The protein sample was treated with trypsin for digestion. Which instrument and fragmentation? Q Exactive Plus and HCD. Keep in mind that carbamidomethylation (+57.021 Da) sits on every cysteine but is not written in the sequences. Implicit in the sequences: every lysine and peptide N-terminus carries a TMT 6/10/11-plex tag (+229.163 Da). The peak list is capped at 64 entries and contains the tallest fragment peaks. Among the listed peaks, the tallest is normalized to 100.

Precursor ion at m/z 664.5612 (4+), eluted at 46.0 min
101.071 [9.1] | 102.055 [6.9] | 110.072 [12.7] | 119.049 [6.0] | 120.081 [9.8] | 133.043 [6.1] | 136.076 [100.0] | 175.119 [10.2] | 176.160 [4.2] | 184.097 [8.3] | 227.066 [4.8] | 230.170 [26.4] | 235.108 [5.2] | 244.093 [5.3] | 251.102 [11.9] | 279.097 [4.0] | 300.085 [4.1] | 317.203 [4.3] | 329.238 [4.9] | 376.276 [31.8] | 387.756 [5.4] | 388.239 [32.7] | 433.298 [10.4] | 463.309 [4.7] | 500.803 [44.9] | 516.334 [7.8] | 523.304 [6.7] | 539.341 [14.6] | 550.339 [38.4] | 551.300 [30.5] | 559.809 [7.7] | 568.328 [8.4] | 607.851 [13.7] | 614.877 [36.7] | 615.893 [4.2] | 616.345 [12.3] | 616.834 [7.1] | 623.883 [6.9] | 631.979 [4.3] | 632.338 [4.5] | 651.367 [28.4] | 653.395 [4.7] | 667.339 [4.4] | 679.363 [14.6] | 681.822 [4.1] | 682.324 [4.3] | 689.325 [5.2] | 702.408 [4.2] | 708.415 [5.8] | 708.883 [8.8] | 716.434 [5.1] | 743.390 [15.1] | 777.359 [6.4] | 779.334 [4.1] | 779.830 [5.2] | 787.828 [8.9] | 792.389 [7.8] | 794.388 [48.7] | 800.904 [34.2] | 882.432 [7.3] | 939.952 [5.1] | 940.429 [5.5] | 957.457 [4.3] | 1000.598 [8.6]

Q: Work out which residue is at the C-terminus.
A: Arginine [R].

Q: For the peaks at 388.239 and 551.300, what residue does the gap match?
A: That is a gap of 163.061, so it matches tyrosine (Y) (residue mass 163.063).

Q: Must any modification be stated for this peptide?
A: Yes. Mods: phosphorylation on S8.

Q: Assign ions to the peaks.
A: 136.076 [Imm-Y], 794.388 [b5], 500.803 [y6^2], 550.339 [y7^2], 800.904 [y12-H3PO4^2], 388.239 [b2], 551.300 [b3], 651.367 [y9^2], 230.170 [whole tag], 743.390 [y11-H3PO4^2], 679.363 [b4], 607.851 [y8^2], 251.102 [internal-DY-CO], 175.119 [y1], 101.071 [Imm-Q], 708.883 [y10^2], 1000.598 [y6], 882.432 [y13-H3PO4^2], 102.055 [Imm-E], 523.304 [a3], 777.359 [b5-NH3], 940.429 [b6-NH3], 387.756 [y4^2], 244.093 [internal-QD], 235.108 [internal-AY], 939.952 [y14-H3PO4^2], 957.457 [b6], 317.203 [b1], 279.097 [internal-DY]

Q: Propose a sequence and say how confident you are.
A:
1. SAYQDYDS[+79.9663]DSDVPEELKR - 98%

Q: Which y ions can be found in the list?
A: y1, y4, y6, y7, y8, y9 and y10.

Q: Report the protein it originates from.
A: Syndetin (Vps50, Q8CI71), residues 552 to 569.

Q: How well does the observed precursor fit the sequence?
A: The theoretical m/z is 664.5611, which gives an error of +0.1 ppm.

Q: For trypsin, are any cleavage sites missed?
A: Missed cleavages: 1; C-terminal to K17.